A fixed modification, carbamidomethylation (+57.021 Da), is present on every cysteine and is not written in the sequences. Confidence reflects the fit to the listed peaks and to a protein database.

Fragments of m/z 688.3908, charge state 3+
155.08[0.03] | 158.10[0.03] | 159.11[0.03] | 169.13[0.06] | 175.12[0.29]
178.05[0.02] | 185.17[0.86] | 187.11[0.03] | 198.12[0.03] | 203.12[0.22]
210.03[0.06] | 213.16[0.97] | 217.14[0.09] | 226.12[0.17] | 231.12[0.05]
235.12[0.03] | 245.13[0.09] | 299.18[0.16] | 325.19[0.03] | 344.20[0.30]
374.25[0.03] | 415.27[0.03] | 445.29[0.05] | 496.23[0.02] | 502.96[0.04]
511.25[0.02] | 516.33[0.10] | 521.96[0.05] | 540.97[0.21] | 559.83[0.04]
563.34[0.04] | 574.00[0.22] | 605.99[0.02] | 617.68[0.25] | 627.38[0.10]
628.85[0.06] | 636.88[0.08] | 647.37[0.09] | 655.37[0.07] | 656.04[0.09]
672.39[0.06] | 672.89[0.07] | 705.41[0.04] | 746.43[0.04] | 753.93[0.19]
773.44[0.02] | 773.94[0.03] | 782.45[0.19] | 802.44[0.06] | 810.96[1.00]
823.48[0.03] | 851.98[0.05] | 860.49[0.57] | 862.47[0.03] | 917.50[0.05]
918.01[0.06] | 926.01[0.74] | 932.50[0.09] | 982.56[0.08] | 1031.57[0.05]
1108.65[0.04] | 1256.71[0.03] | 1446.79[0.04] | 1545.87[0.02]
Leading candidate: VLMVGGPHFTAIGRPLLER
ID confidence: 99%
PTMs: none
Molecular formula: C94H155N27O23S
Share of listed intensity explained: 79%
Bonds covered: 11 of 18
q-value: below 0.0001
Protein: Large ribosomal subunit protein bL21m (LtaPh_1407700, A0A640KH80)
Protein positions: 58-76
Precursor neutral mass: 2062.151 Da
Stretches of unproven order: T10-R14, P15-E18
Peak annotations:
- y15^2, 810.96
- b2, 213.16
- a2, 185.17
- y17^2, 926.01
- y16^2, 860.49
- b3, 344.20
- y1, 175.12
- y17^3, 617.68
- internal MV-CO, 203.12
- y16^3, 574.00
- y13^2, 753.93
- y14^2, 782.45
- y5, 627.38
- internal LM, 245.13
- internal LM-CO, 217.14
- y11^2, 636.88
- y18^2, 982.56
- y18^3, 655.37
- y15-NH3^2, 802.44
- y17-NH3^2 isotope, 918.01
- internal MV, 231.12
- y16-NH3^2, 851.98
- y17-NH3^2, 917.50
- y12^2, 705.41
- y10^2, 563.34
- y10-NH3, 1108.65
- y7-NH3, 823.48
- internal GP, 155.08
- internal PH, 235.12
- y14-NH3^2, 773.94
- y14-H2O^2, 773.44
- y14-H2O, 1545.87

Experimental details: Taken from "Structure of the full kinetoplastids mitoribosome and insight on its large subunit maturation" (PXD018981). Species in the dataset: Leishmania tarentolae and Trypanosoma cruzi cruzi. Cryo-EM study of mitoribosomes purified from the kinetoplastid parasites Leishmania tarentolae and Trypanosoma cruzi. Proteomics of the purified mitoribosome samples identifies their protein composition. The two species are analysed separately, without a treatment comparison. Digestion enzyme: trypsin. Measurements were performed with Q Exactive as the instrument.